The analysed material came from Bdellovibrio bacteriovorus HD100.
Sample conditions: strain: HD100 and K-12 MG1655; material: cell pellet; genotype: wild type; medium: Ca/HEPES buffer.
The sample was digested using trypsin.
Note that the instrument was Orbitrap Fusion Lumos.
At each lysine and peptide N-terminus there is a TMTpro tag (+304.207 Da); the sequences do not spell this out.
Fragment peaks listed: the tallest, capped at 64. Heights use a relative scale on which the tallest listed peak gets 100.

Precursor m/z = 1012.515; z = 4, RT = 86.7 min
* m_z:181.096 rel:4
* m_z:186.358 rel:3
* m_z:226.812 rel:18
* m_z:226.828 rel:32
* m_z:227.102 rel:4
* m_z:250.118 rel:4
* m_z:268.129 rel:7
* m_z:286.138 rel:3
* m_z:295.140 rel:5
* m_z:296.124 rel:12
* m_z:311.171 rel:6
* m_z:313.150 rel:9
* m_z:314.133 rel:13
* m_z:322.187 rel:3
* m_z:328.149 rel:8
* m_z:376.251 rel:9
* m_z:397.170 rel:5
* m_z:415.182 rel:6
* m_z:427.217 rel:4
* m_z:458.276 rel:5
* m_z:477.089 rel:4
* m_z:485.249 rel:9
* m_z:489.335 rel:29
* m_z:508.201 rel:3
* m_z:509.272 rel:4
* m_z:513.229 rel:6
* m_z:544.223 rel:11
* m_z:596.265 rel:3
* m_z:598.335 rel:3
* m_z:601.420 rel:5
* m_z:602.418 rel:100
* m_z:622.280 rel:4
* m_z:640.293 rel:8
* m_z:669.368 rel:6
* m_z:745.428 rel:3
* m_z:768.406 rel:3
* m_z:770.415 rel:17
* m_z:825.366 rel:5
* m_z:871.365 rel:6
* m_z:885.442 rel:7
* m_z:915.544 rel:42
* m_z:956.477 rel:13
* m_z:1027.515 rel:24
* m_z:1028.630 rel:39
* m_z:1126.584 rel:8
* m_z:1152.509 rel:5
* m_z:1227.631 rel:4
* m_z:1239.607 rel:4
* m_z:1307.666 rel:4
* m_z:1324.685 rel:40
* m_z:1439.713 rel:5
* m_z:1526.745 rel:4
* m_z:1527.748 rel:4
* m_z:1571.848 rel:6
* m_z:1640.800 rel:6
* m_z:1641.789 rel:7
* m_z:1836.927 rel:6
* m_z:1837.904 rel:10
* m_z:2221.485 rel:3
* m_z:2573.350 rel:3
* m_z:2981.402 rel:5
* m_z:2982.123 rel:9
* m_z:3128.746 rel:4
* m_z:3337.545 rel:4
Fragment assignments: b3 (602.418), b6 (915.544), y12 (1324.685), b7 (1028.630), b2 (489.335), y9 (1027.515), y6 (770.415), int(PTD) (314.133), y8 (956.477), int(PTD-H2O) (296.124), int(PSTEE) (544.223), y3 (485.249), b1 (376.251), int(PTN) (313.150), int(PET) (328.149), y10 (1126.584), int(PETPTN) (640.293), int(PST-H2O) (268.129), y7 (885.442), b12 (1571.848), int(NPV) (311.171), int(PVNSD) (513.229), int(PSTE) (415.182), y5 (669.368), y15 (1640.800), y17 (1836.927), int(PTN-H2O) (295.140), y13 (1439.713), y14 isotope (1527.748), int(IPTD) (427.217), y14 (1526.745), y11 (1227.631), y12-NH3 (1307.666), int(PTNPV) (509.272), int(EP) (227.102), y4 (598.335), y2 (322.187), int(PST) (286.138)
Candidate: ALIPTDLPSTEEPETPTNPVNSDPTVAADTALYFR (confident, 99%)
Formula: C173[13C]7H281N41[15N]2O62
Calculated monoisotopic mass: 4046.0333 Da
Matched intensity: 75%
Bonds covered: 21 of 34
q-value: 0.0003
Protein's organism: Bdellovibrio bacteriovorus
Observed mass: 4046.031 Da